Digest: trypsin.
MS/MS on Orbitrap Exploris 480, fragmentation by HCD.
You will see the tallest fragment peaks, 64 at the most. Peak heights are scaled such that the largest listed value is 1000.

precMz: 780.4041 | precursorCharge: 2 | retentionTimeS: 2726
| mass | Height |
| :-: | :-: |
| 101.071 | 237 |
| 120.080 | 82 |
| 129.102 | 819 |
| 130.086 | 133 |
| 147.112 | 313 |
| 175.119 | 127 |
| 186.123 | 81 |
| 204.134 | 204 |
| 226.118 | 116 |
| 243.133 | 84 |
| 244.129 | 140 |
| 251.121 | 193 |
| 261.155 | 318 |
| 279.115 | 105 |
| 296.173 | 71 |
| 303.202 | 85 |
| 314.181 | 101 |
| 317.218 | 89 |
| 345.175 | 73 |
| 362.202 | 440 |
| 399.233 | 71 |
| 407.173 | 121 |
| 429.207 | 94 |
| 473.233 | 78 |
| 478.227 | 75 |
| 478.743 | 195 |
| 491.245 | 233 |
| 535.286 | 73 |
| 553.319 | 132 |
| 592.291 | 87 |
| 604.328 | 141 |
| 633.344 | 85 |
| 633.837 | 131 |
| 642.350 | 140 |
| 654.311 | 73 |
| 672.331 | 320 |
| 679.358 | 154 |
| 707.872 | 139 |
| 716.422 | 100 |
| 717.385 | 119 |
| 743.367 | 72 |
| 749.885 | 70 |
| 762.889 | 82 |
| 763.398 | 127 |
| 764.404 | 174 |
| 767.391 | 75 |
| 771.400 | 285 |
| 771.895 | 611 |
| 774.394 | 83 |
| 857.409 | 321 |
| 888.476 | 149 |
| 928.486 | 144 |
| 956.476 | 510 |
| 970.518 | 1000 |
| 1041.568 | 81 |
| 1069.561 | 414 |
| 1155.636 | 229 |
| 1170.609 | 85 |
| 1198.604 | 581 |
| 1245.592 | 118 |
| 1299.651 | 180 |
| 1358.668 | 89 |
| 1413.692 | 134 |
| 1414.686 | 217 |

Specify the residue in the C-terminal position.
Lysine, i.e. K.

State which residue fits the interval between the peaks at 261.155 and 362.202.
The gap is 101.047, which matches threonine (T), residue mass 101.048.

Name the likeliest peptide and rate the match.
RLETGDANVLETNK
P(correct): 0.99
Alternatives: n/a

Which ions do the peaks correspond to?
{"147.112": "y1", "261.155": "y2", "362.202": "y3", "491.245": "y4", "604.328": "y5", "888.476": "y8", "399.233": "b3", "672.331": "b6", "743.367": "b7", "857.409": "b8", "429.207": "b8(2+)", "956.476": "b9", "478.743": "b9(2+)", "1069.561": "b10", "535.286": "b10(2+)", "1198.604": "b11", "1299.651": "b12", "1413.692": "b13", "129.102": "y1-H2O", "130.086": "y1-NH3", "244.129": "y2-NH3", "345.175": "y3-NH3", "473.233": "y4-H2O", "928.486": "a9", "1041.568": "a10", "1170.609": "a11", "771.400": "parent-H2O(2+)", "771.895": "parent-NH3(2+)", "243.133": "int. LE", "1414.686": "b13 13C"}

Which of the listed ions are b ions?
b3, b6, b7, b8, b9, b10, b11, b12 and b13.

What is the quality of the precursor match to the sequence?
Theoretical m/z = 780.4048, thus error = -0.9 ppm.